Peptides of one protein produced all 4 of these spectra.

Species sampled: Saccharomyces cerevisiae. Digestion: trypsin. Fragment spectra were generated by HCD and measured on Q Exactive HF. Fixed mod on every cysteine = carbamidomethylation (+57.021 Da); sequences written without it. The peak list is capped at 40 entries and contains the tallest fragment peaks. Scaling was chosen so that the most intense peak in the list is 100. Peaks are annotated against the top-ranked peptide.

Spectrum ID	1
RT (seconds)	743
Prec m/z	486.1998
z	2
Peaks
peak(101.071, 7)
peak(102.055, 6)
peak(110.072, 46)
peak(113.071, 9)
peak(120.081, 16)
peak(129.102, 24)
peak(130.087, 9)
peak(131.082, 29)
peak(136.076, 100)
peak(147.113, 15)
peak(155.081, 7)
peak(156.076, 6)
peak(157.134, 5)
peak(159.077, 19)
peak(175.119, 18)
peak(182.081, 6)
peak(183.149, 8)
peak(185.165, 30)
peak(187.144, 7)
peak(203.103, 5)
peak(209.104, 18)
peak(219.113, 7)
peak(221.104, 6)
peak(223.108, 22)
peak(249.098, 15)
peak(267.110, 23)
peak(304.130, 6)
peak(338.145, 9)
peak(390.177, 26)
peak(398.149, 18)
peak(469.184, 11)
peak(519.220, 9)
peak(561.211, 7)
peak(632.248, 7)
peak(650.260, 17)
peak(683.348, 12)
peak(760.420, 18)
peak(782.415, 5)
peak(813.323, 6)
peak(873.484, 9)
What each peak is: 182.081 y1; 390.177 y3; 519.220 y4; 650.260 y5; 813.323 y6; 159.077 b2; 632.248 y5-H2O; 304.130 b3-H2O; 131.082 a2; 209.104 HA internal; 249.098 EH-H2O internal; 267.110 EH internal; 338.145 EHA internal; 398.149 MEH internal; 469.184 MEHA internal; 561.211 YMEH internal; 102.055 immonium E; 110.072 immonium H; 136.076 immonium Y
Candidate: ASYMEHAY (confidence 99%)

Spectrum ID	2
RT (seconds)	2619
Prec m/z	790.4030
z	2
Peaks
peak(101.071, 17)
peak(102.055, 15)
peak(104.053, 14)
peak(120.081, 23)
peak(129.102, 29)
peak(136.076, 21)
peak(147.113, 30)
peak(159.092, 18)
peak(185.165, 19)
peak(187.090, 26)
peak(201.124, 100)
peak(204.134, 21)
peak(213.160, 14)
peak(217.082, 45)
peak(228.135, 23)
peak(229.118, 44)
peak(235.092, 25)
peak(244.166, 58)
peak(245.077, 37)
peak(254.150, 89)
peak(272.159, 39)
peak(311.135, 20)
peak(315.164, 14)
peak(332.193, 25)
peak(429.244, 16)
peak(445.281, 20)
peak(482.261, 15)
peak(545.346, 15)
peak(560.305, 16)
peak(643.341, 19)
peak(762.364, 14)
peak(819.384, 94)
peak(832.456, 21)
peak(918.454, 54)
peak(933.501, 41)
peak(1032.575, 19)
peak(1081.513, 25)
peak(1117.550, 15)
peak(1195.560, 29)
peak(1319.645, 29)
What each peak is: 147.113 y1; 204.134 y2; 332.193 y3; 445.281 y4; 560.305 y5; 762.364 y7; 819.384 y8; 918.454 y9; 1081.513 y10; 1195.560 y11; 272.159 b3; 129.102 y1-H2O; 315.164 y3-NH3; 254.150 b3-H2O; 482.261 b5-NH3; 244.166 a3; 201.124 SL internal; 228.135 LN internal; 229.118 DL internal; 101.071 immonium Q; 136.076 immonium Y
Candidate: ASLLNYVGSDDLQGK (confidence 99%)

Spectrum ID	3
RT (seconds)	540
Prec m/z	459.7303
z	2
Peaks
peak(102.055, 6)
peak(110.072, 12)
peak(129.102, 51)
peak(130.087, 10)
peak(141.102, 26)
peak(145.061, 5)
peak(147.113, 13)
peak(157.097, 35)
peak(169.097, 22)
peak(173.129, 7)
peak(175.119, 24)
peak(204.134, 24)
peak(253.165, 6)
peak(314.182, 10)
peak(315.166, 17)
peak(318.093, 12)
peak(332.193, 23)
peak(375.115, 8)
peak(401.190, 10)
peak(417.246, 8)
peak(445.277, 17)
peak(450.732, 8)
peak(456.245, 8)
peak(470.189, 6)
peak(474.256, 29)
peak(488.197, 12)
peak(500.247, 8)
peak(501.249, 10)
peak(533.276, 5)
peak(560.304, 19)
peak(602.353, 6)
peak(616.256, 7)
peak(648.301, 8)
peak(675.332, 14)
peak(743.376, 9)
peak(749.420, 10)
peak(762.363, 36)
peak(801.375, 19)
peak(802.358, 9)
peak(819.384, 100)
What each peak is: 147.113 y1; 204.134 y2; 332.193 y3; 445.277 y4; 560.304 y5; 675.332 y6; 762.363 y7; 819.384 y8; 157.097 b2; 130.087 y1-NH3; 314.182 y3-H2O; 315.166 y3-NH3; 801.375 y8-H2O; 802.358 y8-NH3; 401.190 y8-H2O(2+); 129.102 a2; 145.061 GS internal; 318.093 SDD internal; 375.115 GSDD internal
Candidate: VGSDDLQGK (confidence 99%)

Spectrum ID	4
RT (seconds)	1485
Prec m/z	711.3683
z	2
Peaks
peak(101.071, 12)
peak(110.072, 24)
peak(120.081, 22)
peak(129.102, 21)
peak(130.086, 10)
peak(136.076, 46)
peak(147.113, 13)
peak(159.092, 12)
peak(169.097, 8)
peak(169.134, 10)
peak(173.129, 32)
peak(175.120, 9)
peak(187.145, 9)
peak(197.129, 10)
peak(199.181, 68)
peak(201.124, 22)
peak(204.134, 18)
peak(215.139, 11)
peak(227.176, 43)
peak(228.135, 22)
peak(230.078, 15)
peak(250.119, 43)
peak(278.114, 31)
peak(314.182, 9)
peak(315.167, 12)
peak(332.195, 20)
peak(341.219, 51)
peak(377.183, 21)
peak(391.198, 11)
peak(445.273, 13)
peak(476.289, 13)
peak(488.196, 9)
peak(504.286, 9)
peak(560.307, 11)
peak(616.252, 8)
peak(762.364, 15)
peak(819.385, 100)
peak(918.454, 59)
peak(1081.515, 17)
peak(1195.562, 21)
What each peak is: 147.113 y1; 204.134 y2; 332.195 y3; 445.273 y4; 560.307 y5; 762.364 y7; 819.385 y8; 918.454 y9; 1081.515 y10; 1195.562 y11; 227.176 b2; 341.219 b3; 504.286 b4; 129.102 y1-H2O; 130.086 y1-NH3; 314.182 y3-H2O; 315.167 y3-NH3; 199.181 a2; 476.289 a4; 228.135 LN internal; 250.119 NY-CO internal; 278.114 NY internal; 377.183 NYV internal; 391.198 LNY internal; 101.071 immonium Q; 136.076 immonium Y
Candidate: LLNYVGSDDLQGK (confidence 99%)

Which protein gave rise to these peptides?
Hydroxymethylglutaryl-CoA synthase (ERG13, P54839).

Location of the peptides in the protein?
ASYMEHAY (224-231), ASLLNYVGSDDLQGK (382-396), LLNYVGSDDLQGK (384-396), VGSDDLQGK (388-396).

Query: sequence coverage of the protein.
Out of 491 residues, 23; that is 5%.